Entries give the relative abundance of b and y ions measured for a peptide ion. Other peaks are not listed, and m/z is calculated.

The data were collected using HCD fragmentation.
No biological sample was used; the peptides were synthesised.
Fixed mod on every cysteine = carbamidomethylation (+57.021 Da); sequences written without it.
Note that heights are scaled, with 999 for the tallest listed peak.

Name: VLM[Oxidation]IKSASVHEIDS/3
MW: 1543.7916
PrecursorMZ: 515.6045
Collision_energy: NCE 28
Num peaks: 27
106.050 699 y1
213.160 420 b2
221.077 410 y2
301.191 20 b5^2
334.161 20 y3
344.707 20 b6^2
360.195 220 b3
463.203 30 y4
473.279 70 b4
536.767 50 y10^2
541.805 280 b10^2
593.309 110 y11^2
600.262 80 y5
601.374 20 b5
606.326 809 b11^2
662.868 200 b12^2
666.827 939 y12^2
699.331 30 y6
720.382 999 b13^2
723.369 639 y13^2
759.443 20 b7
786.363 50 y7
846.475 30 b8
857.400 20 y8
944.432 70 y9
945.544 40 b9
1072.527 20 y10

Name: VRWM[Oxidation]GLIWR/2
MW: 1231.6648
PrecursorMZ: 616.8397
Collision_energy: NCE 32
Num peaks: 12
175.119 999 y1
256.177 340 b2
361.198 190 y2
474.282 140 y3
489.255 70 y7^2
567.305 110 y8^2
644.388 350 y5
759.397 110 b6
791.423 120 y6
872.481 430 b7
977.503 300 y7
1058.560 130 b8

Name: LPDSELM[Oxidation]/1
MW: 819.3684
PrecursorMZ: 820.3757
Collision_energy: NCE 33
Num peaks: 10
166.053 250 y1
211.144 100 b2
279.137 380 y2
326.171 200 b3
408.180 20 y3
413.203 200 b4
495.212 60 y4
542.246 999 b5
655.330 260 b6
707.292 370 y6

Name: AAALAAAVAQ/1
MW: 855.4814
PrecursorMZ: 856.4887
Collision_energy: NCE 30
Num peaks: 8
147.076 430 y1
214.119 220 b3
218.114 160 y2
327.203 380 b4
398.240 529 b5
469.277 999 b6
540.314 839 b7
639.382 220 b8

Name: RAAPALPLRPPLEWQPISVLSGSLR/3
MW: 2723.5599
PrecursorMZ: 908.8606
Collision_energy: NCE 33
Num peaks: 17
175.119 999 y1
473.801 799 b9^2
580.357 599 b6
691.917 999 b13^2
784.957 200 b14^2
818.473 400 y8
848.986 799 b15^2
889.994 400 y16^2
897.512 200 b16^2
1028.610 999 y10
1047.105 400 b19^2
1073.113 200 y19^2
1156.668 200 y11
1213.700 599 y22^2
1249.218 400 y23^2
1284.737 400 y24^2
1342.748 400 y12

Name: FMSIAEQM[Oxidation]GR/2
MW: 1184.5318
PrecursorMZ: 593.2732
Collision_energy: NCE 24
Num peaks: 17
175.119 50 y1
232.140 60 y2
279.116 360 b2
354.161 40 y6^2
366.148 250 b3
379.176 50 y3
410.703 30 y7^2
454.219 110 y8^2
479.232 70 b4
507.234 140 y4
519.739 70 y9^2
550.269 30 b5
636.277 320 y5
707.314 889 y6
820.398 210 y7
907.430 999 y8
1038.471 40 y9

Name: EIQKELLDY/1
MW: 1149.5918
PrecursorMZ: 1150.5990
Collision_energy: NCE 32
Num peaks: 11
243.134 255 b2
297.108 41 y2
371.193 316 b3
410.192 31 y3
499.287 336 b4
628.330 999 b5
741.414 550 b6
780.414 245 y6
854.498 133 b7
908.472 41 y7
969.525 102 b8

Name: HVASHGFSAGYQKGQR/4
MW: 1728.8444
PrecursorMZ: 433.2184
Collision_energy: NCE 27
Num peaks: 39
175.119 110 y1
237.135 190 b2
244.651 80 y4^2
266.635 450 b5^2
295.146 390 b6^2
303.178 40 y2
308.680 30 y5^2
360.199 979 y3
368.680 210 b7^2
390.212 70 y6^2
395.204 130 b4
412.196 140 b8^2
414.860 30 b12^3
418.722 120 y7^2
445.890 160 y12^3
447.714 110 b9^2
454.241 180 y8^2
474.901 100 y13^3
476.225 999 b10^2
488.294 619 y4
497.757 549 y9^2
498.580 240 y14^3
531.602 360 y15^3
532.263 110 b5
557.757 200 b11^2
571.291 260 y10^2
589.284 40 b6
599.802 689 y11^2
616.353 190 y5
621.786 100 b12^2
668.331 30 y12^2
711.847 40 y13^2
736.353 30 b7
779.416 20 y6
836.437 70 y7
907.474 30 y8
951.443 110 b10
994.506 40 y9
1114.506 40 b11

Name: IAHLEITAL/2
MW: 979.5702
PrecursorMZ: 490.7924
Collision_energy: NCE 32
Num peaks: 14
132.102 999 y1
185.128 40 b2
203.139 509 y2
282.661 20 b5^2
304.187 50 y3
322.187 599 b3
389.727 40 b7^2
435.271 310 b4
546.313 30 y5
564.314 929 b5
659.397 20 y6
677.398 340 b6
778.446 210 b7
849.483 110 b8

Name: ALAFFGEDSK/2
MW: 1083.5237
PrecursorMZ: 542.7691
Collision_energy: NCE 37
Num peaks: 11
147.113 80 y1
185.128 999 b2
234.145 420 y2
256.166 290 b3
341.656 10 y6^2
349.172 290 y3
478.214 90 y4
535.236 559 y5
682.304 619 y6
829.373 290 y7
900.410 390 y8

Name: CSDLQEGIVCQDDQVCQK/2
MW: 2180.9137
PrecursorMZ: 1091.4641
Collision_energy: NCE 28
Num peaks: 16
363.097 410 b3
435.202 589 y3
476.181 150 b4
534.270 110 y4
604.240 310 b5
733.282 140 b6
777.356 90 y6
790.304 250 b7
892.383 280 y7
903.388 390 b8
1002.456 330 b9
1020.441 110 y8
1180.472 999 y9
1279.541 889 y10
1449.646 529 y12
1578.689 140 y13

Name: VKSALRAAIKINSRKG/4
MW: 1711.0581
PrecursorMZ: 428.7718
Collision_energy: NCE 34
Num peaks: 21
204.134 90 y2
228.171 50 b2
268.168 20 y7^3
281.159 40 y5^2
337.701 150 y6^2
360.235 20 y3
401.748 170 y7^2
447.267 200 y4
466.628 40 y13^3
495.639 999 y14^3
529.327 50 y10^2
538.337 529 y15^3
561.310 929 y5
655.425 230 b6
663.920 80 y12^2
674.394 709 y6
699.439 190 y13^2
742.955 619 y14^2
797.499 30 b8
802.489 170 y7
1057.648 30 y10

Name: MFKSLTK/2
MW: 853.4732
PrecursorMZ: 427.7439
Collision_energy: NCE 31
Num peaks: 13
147.113 270 y1
248.160 270 y2
279.116 120 b2
288.689 40 y5^2
361.245 130 y3
362.224 250 y6^2
407.211 30 b3
448.277 669 y4
494.243 50 b4
576.372 999 y5
607.327 40 b5
708.375 40 b6
723.440 919 y6